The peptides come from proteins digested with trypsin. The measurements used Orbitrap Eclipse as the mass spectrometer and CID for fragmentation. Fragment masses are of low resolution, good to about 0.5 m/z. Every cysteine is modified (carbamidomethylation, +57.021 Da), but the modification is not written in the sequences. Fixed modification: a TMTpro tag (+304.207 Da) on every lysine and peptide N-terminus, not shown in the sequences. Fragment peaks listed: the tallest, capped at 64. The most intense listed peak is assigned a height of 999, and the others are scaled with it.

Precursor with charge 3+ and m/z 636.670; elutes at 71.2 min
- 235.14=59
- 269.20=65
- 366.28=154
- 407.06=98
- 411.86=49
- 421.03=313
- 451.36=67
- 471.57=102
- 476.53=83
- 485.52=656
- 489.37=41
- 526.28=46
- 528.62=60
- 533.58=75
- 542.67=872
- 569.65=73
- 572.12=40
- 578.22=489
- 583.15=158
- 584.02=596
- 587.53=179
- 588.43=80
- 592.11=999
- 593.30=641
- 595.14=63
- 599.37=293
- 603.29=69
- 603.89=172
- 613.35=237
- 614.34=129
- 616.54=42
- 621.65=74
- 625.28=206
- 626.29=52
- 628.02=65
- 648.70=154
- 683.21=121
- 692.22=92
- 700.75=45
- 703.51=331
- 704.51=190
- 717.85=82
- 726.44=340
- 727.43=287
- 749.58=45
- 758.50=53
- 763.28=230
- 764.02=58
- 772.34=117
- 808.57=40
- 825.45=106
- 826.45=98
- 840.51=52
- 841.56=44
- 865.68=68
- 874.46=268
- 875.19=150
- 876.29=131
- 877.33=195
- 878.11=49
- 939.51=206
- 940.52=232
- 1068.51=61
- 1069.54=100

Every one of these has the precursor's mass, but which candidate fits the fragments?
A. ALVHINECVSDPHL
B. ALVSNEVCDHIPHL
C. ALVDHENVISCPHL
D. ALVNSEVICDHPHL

Pick C, ALVDHENVISCPHL. Matches among the b and y ions: 8 for A, 6 for B, 20 for C and 6 for D.

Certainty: firm
Peaks accounted for:
269.20: y2
366.28: y3
526.28: y4
613.35: y5
726.44: y6
825.45: y7
939.51: y8
1068.51: y9
603.29: y10²⁺
489.37: b2
703.51: b4
840.51: b5
421.03: b5²⁺
485.52: b6²⁺
542.67: b7²⁺
592.11: b8²⁺
648.70: b9²⁺
692.22: b10²⁺
772.34: b11²⁺
704.51: b4+i